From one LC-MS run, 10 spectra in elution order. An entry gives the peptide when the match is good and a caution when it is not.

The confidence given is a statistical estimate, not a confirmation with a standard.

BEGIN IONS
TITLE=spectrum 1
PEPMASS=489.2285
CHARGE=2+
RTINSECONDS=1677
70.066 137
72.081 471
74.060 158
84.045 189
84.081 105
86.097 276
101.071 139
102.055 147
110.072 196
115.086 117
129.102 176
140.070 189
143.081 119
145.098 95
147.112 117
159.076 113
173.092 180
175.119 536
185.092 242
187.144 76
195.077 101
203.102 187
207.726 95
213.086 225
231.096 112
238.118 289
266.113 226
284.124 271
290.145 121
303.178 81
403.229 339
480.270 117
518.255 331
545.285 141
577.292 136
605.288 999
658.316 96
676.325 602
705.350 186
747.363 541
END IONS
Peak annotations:
mz,ion
175.119,y1 +R
290.145,y2 +D
403.229,y3 +I
518.255,y4 +D
605.288,y5 +S
676.325,y6 +A
747.363,y7 +A
231.096,b2 +ET
658.316,y6-18
213.086,b2-18
284.124,b3-18
102.055,a1
203.102,a2
115.086,AA-28 internal
143.081,AA internal
145.098,TA-28 internal
159.076,AS internal
173.092,TA internal
74.060,T immonium
84.045,E-18 immonium
86.097,L/I immonium
Candidate peptides:
* ETAASDIDR (prob. 0.60)
* ETAASDLDR (prob. 0.35)
The sequence fits with Ile and with Leu.

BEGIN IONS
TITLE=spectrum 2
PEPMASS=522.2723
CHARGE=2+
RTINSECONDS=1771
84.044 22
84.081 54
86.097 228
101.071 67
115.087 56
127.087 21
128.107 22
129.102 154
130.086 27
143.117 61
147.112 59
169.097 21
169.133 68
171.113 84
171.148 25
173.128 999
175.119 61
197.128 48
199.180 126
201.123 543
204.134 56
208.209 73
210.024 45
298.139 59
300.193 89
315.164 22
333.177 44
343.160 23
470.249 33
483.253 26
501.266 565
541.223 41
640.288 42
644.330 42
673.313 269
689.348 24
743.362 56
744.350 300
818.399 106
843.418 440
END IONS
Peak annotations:
mz,ion
147.112,y1 +K
204.134,y2 +G
333.177,y3 +E
501.266,y5 +PA
673.313,y7 +GD
744.350,y8 +A
843.418,y9 +V
201.123,b2 +TV
300.193,b3 +V
129.102,y1-18
130.086,y1-17
315.164,y3-18
483.253,y5-18
173.128,a2
143.117,VA-28 internal
169.097,PA internal
171.113,VA internal
298.139,PAE internal
343.160,VAGD internal
84.044,E-18 immonium
84.081,K-17 immonium
Candidate peptides:
* TVVAGDPAEGK (prob. 0.99)
Modifications: none
Order not shown by the fragments: T1-V2, G5-D6, P7-A8

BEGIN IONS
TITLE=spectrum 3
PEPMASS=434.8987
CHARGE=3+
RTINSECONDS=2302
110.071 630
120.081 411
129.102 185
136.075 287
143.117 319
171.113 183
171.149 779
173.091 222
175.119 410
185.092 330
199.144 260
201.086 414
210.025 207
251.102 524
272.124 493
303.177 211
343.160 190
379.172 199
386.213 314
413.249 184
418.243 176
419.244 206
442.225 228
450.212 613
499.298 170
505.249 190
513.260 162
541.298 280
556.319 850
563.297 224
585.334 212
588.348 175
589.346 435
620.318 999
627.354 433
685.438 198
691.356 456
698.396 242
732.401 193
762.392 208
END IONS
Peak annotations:
mz,ion
175.119,y1 +R
303.177,y2 +Q
450.212,y3 +M[+15.9949]
563.297,y4 +L
620.318,y5 +G
691.356,y6 +A
762.392,y7 +A
199.144,b2 +VV
541.298,b6
386.213,y3-64
499.298,y4-64
556.319,y5-64
627.354,y6-64
698.396,y7-64
171.149,a2
272.124,AEA internal
343.160,AEAA internal
Candidate peptides:
* VVAEAAAAGLM[+15.9949]QR (prob. 0.99)
Modifications: oxidation on M11
Order not shown by the fragments: A3-A6

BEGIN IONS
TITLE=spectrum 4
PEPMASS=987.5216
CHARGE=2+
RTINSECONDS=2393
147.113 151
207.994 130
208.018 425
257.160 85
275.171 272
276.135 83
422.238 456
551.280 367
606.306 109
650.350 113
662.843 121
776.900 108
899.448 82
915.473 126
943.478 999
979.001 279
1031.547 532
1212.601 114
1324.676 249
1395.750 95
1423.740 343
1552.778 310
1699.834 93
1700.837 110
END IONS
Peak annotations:
mz,ion
147.113,y1 +K
275.171,y2 +Q
422.238,y3 +F
551.280,y4 +E
650.350,y5 +V
1031.547,y9
943.478,b8
606.306,b11^2 +PGN
1324.676,b12 +I
662.843,b12^2
1423.740,b13 +V
1552.778,b14 +E
776.900,b14^2
1699.834,b15 +F
257.160,y2-18
1395.750,a13
979.001,precursor-17^2
276.135,FQ internal
1700.837,b15 isotope
Candidate peptides:
* IRSENLTEPGNIVEFQK (prob. 0.90)
Modifications: none
Order not shown by the fragments: I1-E8, P9-N11

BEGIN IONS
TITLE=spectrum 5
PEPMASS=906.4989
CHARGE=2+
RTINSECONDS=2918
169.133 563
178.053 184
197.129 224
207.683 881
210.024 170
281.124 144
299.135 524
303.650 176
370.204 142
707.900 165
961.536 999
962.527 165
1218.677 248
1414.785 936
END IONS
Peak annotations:
mz,ion
961.536,y8
1218.677,y11 +GTV
1414.785,y13 +PV
707.900,y13^2
299.135,b3 +NSP
281.124,b3-18
169.133,PV-28 internal
197.129,PV internal
Candidate peptides:
* NSPVPVGTVPIYQALEK (prob. 0.90)
Modifications: none
Order not shown by the fragments: N1-P3, P5-V6, G7-V9, P10-K17

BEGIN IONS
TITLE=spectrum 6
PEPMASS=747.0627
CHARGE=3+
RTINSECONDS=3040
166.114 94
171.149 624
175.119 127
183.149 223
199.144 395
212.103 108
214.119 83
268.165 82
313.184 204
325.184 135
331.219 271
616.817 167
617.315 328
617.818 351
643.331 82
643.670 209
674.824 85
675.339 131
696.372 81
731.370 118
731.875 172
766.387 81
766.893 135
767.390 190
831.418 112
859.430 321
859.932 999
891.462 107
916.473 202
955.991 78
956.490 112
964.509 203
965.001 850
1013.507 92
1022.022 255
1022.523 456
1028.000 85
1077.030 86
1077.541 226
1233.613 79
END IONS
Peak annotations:
mz,ion
175.119,y1 +R
331.219,y2 +R
166.114,y2^2
616.817,y11^2
766.387,y14^2 +AID
199.144,b2 +VV
313.184,b3 +N
171.149,a2
268.165,PLG internal
325.184,NPL internal
766.893,y14^2 isotope
767.390,y14^2 2nd isotope
Candidate peptides:
* VVNPLGQAIDGLGDIETTDRR (prob. 0.90)
Modifications: none
Order not shown by the fragments: P4-Q7, A8-D10, G11-D19

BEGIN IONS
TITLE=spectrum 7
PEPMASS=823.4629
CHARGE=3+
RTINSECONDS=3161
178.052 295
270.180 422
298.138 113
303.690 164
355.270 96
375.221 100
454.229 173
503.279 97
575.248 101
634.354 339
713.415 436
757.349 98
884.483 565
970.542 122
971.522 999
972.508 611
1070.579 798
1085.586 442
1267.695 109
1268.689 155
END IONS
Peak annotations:
mz,ion
375.221,y3 +DIK
503.279,y4 +Q
713.415,y6 +PL
884.483,y8 +GN
1070.579,y10 +VS
270.180,b3 +IGV
1085.586,b11
1267.695,b13-18
1268.689,b13-17
634.354,b13-18^2
454.229,PLQD internal
Candidate peptides:
* IGVLKPGAYADLSLVSGNPLQDIK (prob. 0.90)
Modifications: none
Order not shown by the fragments: I1-V3, L4-D11, L12-L14, V15-S16, G17-N18, P19-L20, D22-K24

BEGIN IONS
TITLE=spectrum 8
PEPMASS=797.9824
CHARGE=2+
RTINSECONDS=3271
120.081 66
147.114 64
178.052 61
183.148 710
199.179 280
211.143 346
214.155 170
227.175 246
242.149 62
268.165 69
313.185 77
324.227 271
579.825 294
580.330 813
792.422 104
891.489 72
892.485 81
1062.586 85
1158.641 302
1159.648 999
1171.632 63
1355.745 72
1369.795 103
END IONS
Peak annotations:
mz,ion
147.114,y1 +K
792.422,y7
891.489,y8 +V
1158.641,y11 +PGL
579.825,y11^2
227.175,b2 +IL
324.227,b3 +P
199.179,a2
242.149,GIA internal
268.165,IPG internal
120.081,F immonium
892.485,y8 isotope
Candidate peptides:
* ILPIPGLVEQGIAFK (prob. 0.90)
Modifications: none
Order not shown by the fragments: P5-L7, E9-F14

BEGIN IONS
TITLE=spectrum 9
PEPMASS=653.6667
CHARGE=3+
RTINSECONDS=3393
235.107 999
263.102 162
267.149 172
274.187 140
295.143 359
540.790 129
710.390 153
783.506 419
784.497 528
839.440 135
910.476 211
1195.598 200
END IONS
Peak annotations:
mz,ion
274.187,y2 +VR
710.390,y6
839.440,y7 +E
910.476,y8 +A
540.790,y10^2 +GL
1195.598,y11 +D
263.102,b2 +DF
235.107,a2
Candidate peptides:
* DFTSSLLDGLAEHVAEVR (prob. 0.90)
Modifications: none
Order not shown by the fragments: D1-F2, T3-L7, G9-L10, H13-E16, V17-R18

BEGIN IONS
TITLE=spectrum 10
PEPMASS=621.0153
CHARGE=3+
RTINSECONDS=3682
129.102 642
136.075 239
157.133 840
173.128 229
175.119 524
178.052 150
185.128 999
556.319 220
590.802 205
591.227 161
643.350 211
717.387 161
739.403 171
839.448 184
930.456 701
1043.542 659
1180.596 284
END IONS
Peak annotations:
mz,ion
175.119,y1 +R
556.319,y5
643.350,y6 +S
930.456,y9 +SAE
1043.542,y10 +L
1180.596,y11 +H
590.802,y11^2
739.403,y14^2 +ALL
185.128,b2 +LA
157.133,a2
Candidate peptides:
* LAAQALLHLSAESPNGLR (prob. 0.90)
Modifications: none
Order not shown by the fragments: L1-A2, A3-Q4, A5-L7, S10-E12, P14-L17

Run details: Sampled organism(s): Amycolatopsis mediterranei S699. Recorded for this sample: material: cells. Enzymatic digestion was performed using trypsin. Instrument of acquisition: Q Exactive.